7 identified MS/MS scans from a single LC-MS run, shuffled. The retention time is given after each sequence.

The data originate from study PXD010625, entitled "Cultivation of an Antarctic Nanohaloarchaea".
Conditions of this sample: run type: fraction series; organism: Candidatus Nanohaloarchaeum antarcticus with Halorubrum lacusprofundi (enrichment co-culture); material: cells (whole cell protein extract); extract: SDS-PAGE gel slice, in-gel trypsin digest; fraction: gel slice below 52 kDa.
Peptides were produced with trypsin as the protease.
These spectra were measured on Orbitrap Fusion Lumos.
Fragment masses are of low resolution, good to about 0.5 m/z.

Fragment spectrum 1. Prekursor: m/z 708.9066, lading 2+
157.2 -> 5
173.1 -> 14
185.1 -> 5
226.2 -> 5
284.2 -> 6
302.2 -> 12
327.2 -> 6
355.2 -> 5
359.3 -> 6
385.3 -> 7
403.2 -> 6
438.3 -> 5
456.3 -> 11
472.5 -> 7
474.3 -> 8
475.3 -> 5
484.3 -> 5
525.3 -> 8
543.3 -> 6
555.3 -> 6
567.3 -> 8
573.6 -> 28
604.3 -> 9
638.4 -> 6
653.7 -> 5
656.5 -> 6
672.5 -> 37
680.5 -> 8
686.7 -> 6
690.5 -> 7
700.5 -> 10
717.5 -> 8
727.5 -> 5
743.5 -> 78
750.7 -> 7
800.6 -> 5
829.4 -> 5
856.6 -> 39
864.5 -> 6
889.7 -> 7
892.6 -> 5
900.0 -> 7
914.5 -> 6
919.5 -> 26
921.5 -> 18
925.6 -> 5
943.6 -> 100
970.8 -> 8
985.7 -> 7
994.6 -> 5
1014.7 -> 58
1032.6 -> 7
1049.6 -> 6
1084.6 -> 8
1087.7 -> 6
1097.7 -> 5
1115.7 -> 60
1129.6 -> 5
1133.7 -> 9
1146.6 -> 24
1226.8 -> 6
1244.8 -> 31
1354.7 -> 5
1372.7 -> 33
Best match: TAETASLAVTLLAR (prob. 0.99)
Peak identities:
359.3 → y3
573.6 → y5
672.5 → y6
743.5 → y7
856.6 → y8
943.6 → y9
1014.7 → y10
1115.7 → y11
1244.8 → y12
173.1 → b2
302.2 → b3
403.2 → b4
474.3 → b5
157.2 → y1-H2O
555.3 → y5-H2O
925.6 → y9-H2O
1097.7 → y11-H2O
1226.8 → y12-H2O
284.2 → b3-H2O
385.3 → b4-H2O
456.3 → b5-H2O
543.3 → b6-H2O
727.5 → b8-H2O
717.5 → a8
RT: 36.8 min

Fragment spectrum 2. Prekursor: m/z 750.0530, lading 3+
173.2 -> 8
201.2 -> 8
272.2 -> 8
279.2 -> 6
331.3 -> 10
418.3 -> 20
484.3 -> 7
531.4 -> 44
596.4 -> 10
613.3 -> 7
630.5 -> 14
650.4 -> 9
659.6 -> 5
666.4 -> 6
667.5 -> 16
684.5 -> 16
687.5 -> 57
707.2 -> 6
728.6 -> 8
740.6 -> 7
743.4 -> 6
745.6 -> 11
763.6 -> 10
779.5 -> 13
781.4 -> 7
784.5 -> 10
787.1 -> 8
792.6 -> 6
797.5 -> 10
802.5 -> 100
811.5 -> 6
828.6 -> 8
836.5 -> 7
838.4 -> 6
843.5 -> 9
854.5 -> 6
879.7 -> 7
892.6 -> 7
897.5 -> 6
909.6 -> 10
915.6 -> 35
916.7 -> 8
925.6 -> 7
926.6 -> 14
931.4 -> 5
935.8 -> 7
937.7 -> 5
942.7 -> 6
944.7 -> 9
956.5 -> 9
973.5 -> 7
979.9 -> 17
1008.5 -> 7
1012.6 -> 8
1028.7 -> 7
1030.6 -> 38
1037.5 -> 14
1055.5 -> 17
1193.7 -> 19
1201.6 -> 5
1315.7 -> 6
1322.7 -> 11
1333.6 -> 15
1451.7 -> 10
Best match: TVALNNALEEYDIDGVISGVR (prob. 0.99)
Peak identities:
331.3 → y3
418.3 → y4
531.4 → y5
630.5 → y6
687.5 → y7
802.5 → y8
915.6 → y9
1030.6 → y10
1193.7 → y11
1322.7 → y12
1451.7 → y13
201.2 → b2
272.2 → b3
613.3 → b6
684.5 → b7
797.5 → b8
926.6 → b9
1055.5 → b10
1333.6 → b12
781.4 → b14(2+)
784.5 → y8-H2O
897.5 → y9-H2O
1012.6 → y10-H2O
596.4 → b6-NH3
666.4 → b7-H2O
779.5 → b8-H2O
1201.6 → b11-NH3
1315.7 → b12-H2O
1028.7 → b20-H2O(2+)
173.2 → a2
667.5 → b12(2+) or b7-NH3
1037.5 → b20(2+) or b10-H2O
916.7 → y9 M+1
RT: 39.0 min

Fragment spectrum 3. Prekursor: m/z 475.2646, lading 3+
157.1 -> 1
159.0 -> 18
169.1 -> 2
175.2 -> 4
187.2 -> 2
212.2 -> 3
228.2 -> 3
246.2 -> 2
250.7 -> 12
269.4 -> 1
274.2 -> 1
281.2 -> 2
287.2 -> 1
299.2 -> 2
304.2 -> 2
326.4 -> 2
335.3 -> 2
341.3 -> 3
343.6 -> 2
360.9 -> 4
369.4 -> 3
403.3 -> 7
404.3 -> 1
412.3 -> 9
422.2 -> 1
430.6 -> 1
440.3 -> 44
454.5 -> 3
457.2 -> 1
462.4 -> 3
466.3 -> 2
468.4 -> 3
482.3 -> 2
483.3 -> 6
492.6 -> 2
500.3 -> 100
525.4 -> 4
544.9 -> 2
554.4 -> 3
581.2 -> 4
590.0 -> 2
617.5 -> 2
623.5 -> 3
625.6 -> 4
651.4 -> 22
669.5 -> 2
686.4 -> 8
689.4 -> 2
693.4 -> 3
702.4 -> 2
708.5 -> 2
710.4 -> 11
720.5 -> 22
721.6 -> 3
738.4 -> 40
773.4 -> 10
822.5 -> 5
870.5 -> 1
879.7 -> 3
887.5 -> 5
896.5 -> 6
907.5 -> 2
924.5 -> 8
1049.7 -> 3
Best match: RLAVPNSWPVER (prob. 0.99)
Peak identities:
175.2 → y1
304.2 → y2
403.3 → y3
500.3 → y4
250.7 → y4(2+)
686.4 → y5
773.4 → y6
887.5 → y7
341.3 → b3
440.3 → b4
651.4 → b6
326.4 → b6(2+)
738.4 → b7
924.5 → b8
483.3 → y4-NH3
669.5 → y5-NH3
720.5 → b7-H2O
907.5 → b8-NH3
412.3 → a4
710.4 → a7
159.0 → Imm-W
404.3 → y3 M+1
721.6 → b7-H2O M+1
RT: 30.7 min

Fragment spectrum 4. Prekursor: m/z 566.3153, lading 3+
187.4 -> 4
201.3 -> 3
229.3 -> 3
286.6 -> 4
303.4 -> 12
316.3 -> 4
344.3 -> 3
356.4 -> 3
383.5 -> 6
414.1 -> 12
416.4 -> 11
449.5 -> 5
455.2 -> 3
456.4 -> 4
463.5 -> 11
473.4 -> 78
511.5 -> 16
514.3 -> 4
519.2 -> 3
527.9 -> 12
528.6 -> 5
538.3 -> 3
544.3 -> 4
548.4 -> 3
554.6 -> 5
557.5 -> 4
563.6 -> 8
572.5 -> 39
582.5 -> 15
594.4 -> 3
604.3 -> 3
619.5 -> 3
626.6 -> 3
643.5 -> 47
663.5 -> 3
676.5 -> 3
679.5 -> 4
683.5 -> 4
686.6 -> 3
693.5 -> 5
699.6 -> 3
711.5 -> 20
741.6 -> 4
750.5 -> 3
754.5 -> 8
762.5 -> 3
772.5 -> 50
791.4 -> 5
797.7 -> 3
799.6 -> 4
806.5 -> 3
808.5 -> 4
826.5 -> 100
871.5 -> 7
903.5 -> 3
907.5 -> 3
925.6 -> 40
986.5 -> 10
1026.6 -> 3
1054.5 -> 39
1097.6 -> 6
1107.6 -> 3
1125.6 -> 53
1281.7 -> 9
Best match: RLLQAEDVEAVGLGAR (prob. 0.99)
Peak identities:
303.4 → y3
416.4 → y4
473.4 → y5
572.5 → y6
643.5 → y7
772.5 → y8
871.5 → y9
986.5 → y10
383.5 → b3
511.5 → b4
582.5 → b5
711.5 → b6
356.4 → b6(2+)
826.5 → b7
414.1 → b7(2+)
925.6 → b8
463.5 → b8(2+)
1054.5 → b9
527.9 → b9(2+)
1125.6 → b10
563.6 → b10(2+)
1281.7 → b12
229.3 → y2-NH3
456.4 → y5-NH3
754.5 → y8-H2O
693.5 → b6-H2O
808.5 → b7-H2O
1107.6 → b10-H2O
683.5 → a6
RT: 31.1 min

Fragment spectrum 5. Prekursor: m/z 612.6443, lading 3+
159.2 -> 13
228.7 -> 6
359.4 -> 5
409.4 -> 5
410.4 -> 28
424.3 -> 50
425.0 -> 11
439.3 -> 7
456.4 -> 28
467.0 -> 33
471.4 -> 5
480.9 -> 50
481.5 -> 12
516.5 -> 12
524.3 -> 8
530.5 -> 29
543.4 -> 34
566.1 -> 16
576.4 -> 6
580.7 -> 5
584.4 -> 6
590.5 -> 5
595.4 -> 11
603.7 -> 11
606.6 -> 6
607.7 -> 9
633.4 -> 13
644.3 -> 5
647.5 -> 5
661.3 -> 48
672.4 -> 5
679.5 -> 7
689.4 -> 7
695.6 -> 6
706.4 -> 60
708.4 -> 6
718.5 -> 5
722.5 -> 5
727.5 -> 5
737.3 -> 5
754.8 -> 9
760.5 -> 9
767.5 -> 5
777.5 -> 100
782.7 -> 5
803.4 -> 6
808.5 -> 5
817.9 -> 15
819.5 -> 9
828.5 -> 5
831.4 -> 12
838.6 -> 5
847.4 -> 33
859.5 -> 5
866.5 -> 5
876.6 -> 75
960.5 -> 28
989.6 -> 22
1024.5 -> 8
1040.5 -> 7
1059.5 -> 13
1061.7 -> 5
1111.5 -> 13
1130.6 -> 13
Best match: AAEHDHWLVAYSPIAR (prob. 0.99)
Peak identities:
359.4 → y3
456.4 → y4
228.7 → y4(2+)
543.4 → y5
706.4 → y6
777.5 → y7
876.6 → y8
989.6 → y9
409.4 → b4
524.3 → b5
661.3 → b6
847.4 → b7
424.3 → b7(2+)
960.5 → b8
480.9 → b8(2+)
1059.5 → b9
530.5 → b9(2+)
1130.6 → b10
566.1 → b10(2+)
647.5 → b11(2+)
831.4 → b15(2+)
689.4 → y6-NH3
760.5 → y7-NH3
859.5 → y8-NH3
838.6 → y14-H2O(2+)
633.4 → a6
819.5 → a7
159.2 → Imm-W
RT: 31.4 min

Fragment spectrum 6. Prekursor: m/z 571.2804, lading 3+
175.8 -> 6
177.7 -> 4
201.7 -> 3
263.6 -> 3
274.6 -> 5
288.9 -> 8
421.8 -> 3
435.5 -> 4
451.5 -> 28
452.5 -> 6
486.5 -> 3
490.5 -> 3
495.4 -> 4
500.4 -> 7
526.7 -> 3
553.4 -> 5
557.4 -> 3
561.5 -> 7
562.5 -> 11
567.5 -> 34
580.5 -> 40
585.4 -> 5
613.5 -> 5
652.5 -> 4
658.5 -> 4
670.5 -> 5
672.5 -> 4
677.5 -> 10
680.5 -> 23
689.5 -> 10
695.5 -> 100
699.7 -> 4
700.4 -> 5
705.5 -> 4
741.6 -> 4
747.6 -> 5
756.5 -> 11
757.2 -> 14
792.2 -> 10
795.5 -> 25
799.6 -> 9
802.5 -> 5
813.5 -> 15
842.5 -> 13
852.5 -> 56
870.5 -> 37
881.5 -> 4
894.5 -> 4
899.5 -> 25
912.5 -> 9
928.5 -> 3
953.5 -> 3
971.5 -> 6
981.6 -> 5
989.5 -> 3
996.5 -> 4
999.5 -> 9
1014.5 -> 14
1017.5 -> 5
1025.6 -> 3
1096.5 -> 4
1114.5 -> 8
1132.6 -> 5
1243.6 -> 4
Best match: EALRDLDGFDEYLR (prob. 0.99)
Peak identities:
451.5 → y3
580.5 → y4
695.5 → y5
842.5 → y6
421.8 → y6(2+)
899.5 → y7
1014.5 → y8
756.5 → y12(2+)
792.2 → y13(2+)
585.4 → b5
813.5 → b7
870.5 → b8
1017.5 → b9
1132.6 → b10
677.5 → y5-H2O
881.5 → y7-H2O
996.5 → y8-H2O
680.5 → b6-H2O
795.5 → b7-H2O
852.5 → b8-H2O
999.5 → b9-H2O
1114.5 → b10-H2O
1243.6 → b11-H2O
557.4 → a5
670.5 → a6
452.5 → y3 M+1
RT: 34.9 min

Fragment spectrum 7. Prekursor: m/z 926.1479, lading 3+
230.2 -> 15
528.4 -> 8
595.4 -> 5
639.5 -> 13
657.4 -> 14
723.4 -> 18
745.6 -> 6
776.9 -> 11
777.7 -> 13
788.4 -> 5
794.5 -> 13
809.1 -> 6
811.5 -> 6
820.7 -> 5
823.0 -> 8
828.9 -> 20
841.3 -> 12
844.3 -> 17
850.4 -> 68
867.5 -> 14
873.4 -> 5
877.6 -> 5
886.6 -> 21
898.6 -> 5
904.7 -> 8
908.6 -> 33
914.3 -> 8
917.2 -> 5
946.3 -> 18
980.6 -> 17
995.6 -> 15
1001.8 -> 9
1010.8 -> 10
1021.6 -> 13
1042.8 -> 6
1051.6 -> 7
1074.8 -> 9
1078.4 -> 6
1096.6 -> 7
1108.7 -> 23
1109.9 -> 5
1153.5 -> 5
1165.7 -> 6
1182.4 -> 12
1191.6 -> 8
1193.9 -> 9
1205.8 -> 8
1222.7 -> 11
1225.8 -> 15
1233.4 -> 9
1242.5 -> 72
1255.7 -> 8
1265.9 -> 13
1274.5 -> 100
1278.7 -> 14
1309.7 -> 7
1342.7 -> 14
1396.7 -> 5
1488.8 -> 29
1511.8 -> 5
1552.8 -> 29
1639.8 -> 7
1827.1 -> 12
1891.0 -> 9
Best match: TQPSGSAKEPIKPLSM[Oxidation]SLNAGASYVAR (prob. 0.99)
Peak identities:
595.4 → y5
723.4 → y7
794.5 → y8
908.6 → y9
1021.6 → y10
1108.7 → y11
1255.7 → y12
1342.7 → y13
1552.8 → y15
776.9 → y15(2+)
841.3 → y16(2+)
1891.0 → y18
946.3 → y18(2+)
1010.8 → y19(2+)
1074.8 → y20(2+)
1182.4 → y23(2+)
788.4 → y23(3+)
1225.8 → y24(2+)
1274.5 → y25(2+)
230.2 → b2
1096.6 → b11
886.6 → b9 or y26-H2O(3+)
1109.9 → y11 M+1
RT: 29.1 min